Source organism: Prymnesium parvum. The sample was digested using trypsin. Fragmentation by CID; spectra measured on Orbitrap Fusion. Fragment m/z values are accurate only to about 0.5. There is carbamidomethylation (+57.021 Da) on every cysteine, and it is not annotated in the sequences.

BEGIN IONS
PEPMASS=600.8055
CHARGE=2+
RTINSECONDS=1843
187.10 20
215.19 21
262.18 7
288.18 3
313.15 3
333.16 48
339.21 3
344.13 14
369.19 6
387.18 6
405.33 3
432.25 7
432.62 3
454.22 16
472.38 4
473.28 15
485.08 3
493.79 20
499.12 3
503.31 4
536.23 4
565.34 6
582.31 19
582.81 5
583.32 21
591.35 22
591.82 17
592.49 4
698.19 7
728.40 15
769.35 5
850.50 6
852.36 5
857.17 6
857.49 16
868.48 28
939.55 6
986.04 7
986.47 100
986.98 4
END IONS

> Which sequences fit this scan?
{"TIEEQPAVADK": "high, 99%"}

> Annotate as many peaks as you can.
a2 at 187.10, b2 at 215.19, y2 at 262.18, y3 at 333.16, b3 at 344.13, y4 at 432.25, b4 at 473.28, y9++ at 493.79, y5 at 503.31, y6-H2O at 582.31, b5-H2O or y6-NH3 at 583.32, parent-H2O++ at 591.82, y7 at 728.40, b7 at 769.35, b8-H2O at 850.50, y8 at 857.49, b8 at 868.48, b9 at 939.55, y9 at 986.47

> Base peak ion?
For m/z 986.47, the assignment is y9: the last 9 residues (EEQPAVADK), charge 1+.

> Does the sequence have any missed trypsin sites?
It has none.